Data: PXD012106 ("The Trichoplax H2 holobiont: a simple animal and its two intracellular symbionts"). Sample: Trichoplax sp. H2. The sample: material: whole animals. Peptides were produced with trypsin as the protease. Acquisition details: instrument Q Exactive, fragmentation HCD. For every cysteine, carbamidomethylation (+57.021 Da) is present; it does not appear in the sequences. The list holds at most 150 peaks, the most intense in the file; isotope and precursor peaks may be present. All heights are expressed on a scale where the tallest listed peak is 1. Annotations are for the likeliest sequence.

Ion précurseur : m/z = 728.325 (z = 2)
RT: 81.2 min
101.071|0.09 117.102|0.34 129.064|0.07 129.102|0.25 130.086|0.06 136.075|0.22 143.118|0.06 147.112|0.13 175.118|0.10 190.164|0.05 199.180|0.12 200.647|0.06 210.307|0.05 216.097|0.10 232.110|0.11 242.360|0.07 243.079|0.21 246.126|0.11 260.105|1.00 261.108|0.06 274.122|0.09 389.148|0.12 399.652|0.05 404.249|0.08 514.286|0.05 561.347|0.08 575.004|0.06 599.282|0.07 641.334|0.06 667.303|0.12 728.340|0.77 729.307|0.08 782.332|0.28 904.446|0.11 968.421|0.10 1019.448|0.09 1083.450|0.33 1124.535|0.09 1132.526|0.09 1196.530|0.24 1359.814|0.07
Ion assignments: y1+ (147.112), y6+ (667.303), y7+ (782.332), y9+ (968.421), y10+ (1083.450), y11+ (1196.530), b2+ (260.105), y1-H2O+ (129.102), y1-NH3+ (130.086), a2+ (232.110), int CI-CO (246.126), int CI (274.122), int CID (389.148), imm Q (101.071), b2+ M+1 (261.108)
Suggested sequence: VCIDSVDSGQM(+15.99)TK
Probability correct: 0.99
Next best: none close
Intensity explained: 49%; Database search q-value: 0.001; Protein: Isocitrate dehydrogenase [NADP] (TRIADDRAFT_23270, B3RRC0); Residues: 366-378; Residues the ladder does not order: V1-C2, S5-V6, S8-T12